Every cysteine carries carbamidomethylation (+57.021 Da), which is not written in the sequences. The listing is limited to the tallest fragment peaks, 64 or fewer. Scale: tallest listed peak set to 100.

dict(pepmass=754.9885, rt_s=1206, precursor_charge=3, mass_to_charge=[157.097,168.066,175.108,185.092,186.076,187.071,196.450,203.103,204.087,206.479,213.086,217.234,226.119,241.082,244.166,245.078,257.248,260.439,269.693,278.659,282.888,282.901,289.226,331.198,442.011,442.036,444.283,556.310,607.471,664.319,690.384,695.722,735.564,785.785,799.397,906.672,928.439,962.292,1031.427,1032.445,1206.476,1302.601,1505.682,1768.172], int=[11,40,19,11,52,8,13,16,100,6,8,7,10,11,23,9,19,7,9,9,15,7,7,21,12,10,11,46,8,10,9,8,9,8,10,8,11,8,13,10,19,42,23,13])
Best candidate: TTETREEEDDEEENPQSPK (90%)
Formula: C89H139N25O44; Calculated monoisotopic mass: 2261.9408 Da; Share of listed intensity explained: 27%; Protein's organism: Sparus aurata; Measured neutral mass: 2261.944 Da
Peak assignments: y(3)-H2O 2+ = 157.097 | a(2) = 175.108 | b(2)-H2O = 185.092 | b(2) = 203.103 | y(2) = 244.166 | y(5) 2+ = 278.659 | y(3) = 331.198 | y(5) = 556.310 | y(7) = 799.397 | y(8) = 928.439 | b(10) = 1206.476

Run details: Sample: Sparus aurata. Sample conditions: material: skin mucus; treatment: hypoxia. Proteolysis: trypsin. Instrument of acquisition: Q Exactive.